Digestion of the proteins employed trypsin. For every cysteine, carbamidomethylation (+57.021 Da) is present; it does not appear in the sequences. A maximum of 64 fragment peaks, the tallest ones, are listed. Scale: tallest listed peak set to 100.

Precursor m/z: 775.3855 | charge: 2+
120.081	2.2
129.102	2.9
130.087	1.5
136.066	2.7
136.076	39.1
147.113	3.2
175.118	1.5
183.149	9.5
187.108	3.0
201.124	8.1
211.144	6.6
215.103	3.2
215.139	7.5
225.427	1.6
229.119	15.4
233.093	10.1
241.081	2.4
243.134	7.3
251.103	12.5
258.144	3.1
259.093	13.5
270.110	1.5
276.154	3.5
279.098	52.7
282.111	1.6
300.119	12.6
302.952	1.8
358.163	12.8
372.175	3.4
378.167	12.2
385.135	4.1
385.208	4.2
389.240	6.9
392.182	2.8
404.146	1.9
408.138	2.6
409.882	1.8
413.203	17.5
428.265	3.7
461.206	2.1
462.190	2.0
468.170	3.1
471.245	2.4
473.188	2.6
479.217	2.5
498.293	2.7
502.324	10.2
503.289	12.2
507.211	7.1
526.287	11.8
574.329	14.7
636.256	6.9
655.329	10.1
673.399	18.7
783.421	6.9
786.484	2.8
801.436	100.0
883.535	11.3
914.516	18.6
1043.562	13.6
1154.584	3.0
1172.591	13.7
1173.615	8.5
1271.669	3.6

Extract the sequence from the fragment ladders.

The neutral mass of the precursor (m/z 775.3855, 2+) is 1548.756 Da.

Take water plus a proton (19.018) as the start and read the y series from the C-terminus:
y1 147.113: +128.095 = K
y2 276.154: +129.041 = E
y3 389.240: +113.086 = L/I
y4 502.324: +113.084 = L/I
y? 801.436: +299.112 = unidentified residues
y? 914.516: +113.080 = L/I
y? 1043.562: +129.046 = E
y? 1271.669: +228.107 = possibly D + L/I, or E + V, or M + P
Subtracting the last y ion from MH+: 278.09 = possibly D + Y, or F + M, or M + M(+15.99)

b ladder, read from the N-terminal end, beginning with a proton (1.007):
b2 279.098: +278.091 = possibly D + Y, or F + M, or M + M(+15.99)
b3 378.167: +99.069 = V
b4 507.211: +129.044 = E
b5 636.256: +129.045 = E

Combined: [278.091 Da]VEEL[299.112 Da]LLEK. These steps give only the mass of each gap. L stands for leucine or isoleucine, which have the same mass.

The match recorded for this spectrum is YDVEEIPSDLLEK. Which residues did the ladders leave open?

YD accounts for the 278.091 gap (calc. 278.090).
PSD accounts for the 299.112 gap (calc. 299.112).
Its calculated mass is 1548.756 Da, and the precursor gives 1548.756.

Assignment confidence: 99%
Explained peaks:
129.10,y1-H2O+
130.09,y1-NH3+
136.08,immonium Y
147.11,y1+
183.15,internal IP-CO
187.11,internal DV-CO
201.12,internal VE-CO
211.14,internal IP
215.10,internal DV
215.14,internal EI-CO
229.12,internal VE
241.08,internal EE-H2O
243.13,internal EI
251.10,a2+
258.14,y2-H2O+
259.09,internal EE
276.15,y2+
279.10,b2+
282.11,internal PSD-H2O
300.12,internal PSD
358.16,internal VEE
372.18,internal EEI
378.17,b3+
389.24,y3+
413.20,internal IPSD
471.25,internal VEEI
473.19,internal DVEE
479.22,a4+
502.32,y4+
507.21,b4+
526.29,internal PSDLL
636.26,b5+
655.33,internal PSDLLE
783.42,y7-H2O+
801.44,y7+
914.52,y8+
1043.56,y9+
1154.58,y10-H2O+
1271.67,y11+